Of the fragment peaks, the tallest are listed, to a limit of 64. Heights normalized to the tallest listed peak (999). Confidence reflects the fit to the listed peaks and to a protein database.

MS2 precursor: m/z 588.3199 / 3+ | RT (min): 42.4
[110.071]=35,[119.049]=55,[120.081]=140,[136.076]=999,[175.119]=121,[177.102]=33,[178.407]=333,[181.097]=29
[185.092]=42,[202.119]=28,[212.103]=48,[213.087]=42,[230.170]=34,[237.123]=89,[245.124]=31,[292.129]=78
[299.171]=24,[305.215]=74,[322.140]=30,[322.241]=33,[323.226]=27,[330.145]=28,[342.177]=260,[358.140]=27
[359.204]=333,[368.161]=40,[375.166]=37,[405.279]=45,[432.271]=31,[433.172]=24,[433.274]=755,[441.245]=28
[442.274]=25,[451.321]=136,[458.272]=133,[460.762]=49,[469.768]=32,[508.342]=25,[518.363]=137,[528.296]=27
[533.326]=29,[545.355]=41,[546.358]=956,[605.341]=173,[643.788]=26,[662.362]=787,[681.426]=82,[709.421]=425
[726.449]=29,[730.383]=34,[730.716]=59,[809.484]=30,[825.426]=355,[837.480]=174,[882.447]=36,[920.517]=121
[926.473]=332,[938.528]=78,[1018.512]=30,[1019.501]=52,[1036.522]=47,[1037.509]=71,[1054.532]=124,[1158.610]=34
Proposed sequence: (+304.21)-QIYQTYGFVPSR
Confidence: 99%
Competing matches: none in contention
Molecular formula: C76[13C]7H124N18[15N]2O22; Theoretical neutral mass: 1761.9375 Da; Matched intensity: 82%; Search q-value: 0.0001; Protein: Heat shock 70 kDa protein 13 (HSPA13, P48723)
Identified fragments:
136.076: imm. Y
546.358: b2
662.362: y6
433.274: b1
709.421: b3
825.426: y7
359.204: y3
926.473: y8
342.177: y3-NH3
837.480: b4
605.341: y5
120.081: imm. F
518.363: a2
458.272: y4
1054.532: y9
175.119: y1
920.517: b5-H2O
681.426: a3
292.129: int YQ
938.528: b5
305.215: tag ion
1037.509: y9-NH3
1036.522: y9-H2O
405.279: a1
185.092: int PS
368.161: int YGF
1158.610: b7
245.124: y2-NH3
322.140: int TYG
809.484: a4
441.245: y4-NH3

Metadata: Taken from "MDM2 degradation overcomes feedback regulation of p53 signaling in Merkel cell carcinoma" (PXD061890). Species: Homo sapiens. Cells lysed in 8 M urea/EPPS, reduced (TCEP), alkylated (iodoacetamide), methanol-chloroform precipitated, trypsin digested, TMT labelled and fractionated; analysed on Orbitrap Fusion Lumos. The digest was prepared with trypsin. Data were collected with HCD fragmentation on Orbitrap Fusion Lumos.